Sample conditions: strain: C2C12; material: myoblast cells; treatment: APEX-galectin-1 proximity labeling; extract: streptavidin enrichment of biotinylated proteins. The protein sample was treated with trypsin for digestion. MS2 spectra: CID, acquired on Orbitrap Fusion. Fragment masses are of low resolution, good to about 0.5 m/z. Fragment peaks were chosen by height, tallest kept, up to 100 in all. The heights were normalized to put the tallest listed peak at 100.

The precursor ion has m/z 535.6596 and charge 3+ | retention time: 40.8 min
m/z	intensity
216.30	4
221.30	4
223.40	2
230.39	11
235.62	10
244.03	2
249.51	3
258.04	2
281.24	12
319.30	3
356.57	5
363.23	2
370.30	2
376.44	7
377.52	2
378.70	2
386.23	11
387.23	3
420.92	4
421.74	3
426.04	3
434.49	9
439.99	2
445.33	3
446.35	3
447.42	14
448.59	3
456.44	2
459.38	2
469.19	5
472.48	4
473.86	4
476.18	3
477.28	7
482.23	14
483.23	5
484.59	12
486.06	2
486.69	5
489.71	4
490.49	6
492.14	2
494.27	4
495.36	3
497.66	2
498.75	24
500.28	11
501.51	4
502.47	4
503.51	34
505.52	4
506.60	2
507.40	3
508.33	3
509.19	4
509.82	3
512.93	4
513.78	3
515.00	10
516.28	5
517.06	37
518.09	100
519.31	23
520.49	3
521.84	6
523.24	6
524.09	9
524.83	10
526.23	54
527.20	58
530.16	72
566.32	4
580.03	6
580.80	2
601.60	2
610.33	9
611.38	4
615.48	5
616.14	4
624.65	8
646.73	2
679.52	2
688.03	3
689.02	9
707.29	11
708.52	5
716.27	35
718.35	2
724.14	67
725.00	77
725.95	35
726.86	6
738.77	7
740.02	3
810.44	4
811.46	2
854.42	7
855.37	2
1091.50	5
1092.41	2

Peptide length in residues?
9 residues in total.

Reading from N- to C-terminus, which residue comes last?
It is lysine (K).

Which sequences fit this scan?
RK[TMT6plex]PQQQYAK[TMT6plex]
Reliability: very strong, 99%
Also possible: none found

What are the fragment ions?
y(2) 447.42, y(3) 610.33, y(8)^2 725.00, b(5)^2 434.49, b(6)^2 498.75, y(2) M+1 448.59

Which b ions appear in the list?
b5 and b6.

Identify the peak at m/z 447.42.
m/z 447.42 is labelled y(2), which refers to the last 2 residues (AK), charge 1+.

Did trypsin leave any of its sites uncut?
No cut occurred after R1, so the count is 1.

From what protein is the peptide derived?
Thioredoxin-related transmembrane protein 1 (Tmx1, Q8VBT0), residues 212 to 220.